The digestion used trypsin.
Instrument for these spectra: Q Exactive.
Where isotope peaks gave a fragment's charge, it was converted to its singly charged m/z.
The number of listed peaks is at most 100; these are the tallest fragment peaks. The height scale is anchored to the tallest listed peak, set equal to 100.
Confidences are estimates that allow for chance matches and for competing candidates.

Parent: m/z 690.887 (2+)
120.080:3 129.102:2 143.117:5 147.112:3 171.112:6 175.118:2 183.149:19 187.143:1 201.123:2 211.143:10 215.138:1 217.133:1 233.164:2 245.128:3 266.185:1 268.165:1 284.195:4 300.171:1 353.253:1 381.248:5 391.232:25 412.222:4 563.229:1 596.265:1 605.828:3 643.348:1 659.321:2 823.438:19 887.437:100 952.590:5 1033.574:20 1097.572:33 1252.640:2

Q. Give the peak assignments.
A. a2 at 143.117 | b2 at 171.112 | y1 at 175.118 | internal LP-CO at 183.149 | internal SI at 201.123 | internal LP at 211.143 | b3-H2O at 266.185 | internal IGP at 268.165 | b3 at 284.195 | a4 at 353.253 | b4 at 381.248 | y11++ at 605.828 | y6 at 643.348 | y8-CH4SO at 823.438 | y8 at 887.437 | y10-CH4SO at 1033.574 | y10 at 1097.572

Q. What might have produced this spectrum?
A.
* GLLPIPM[Oxidation]NSIGPR - almost certain, 99%

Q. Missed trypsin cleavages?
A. No site was missed.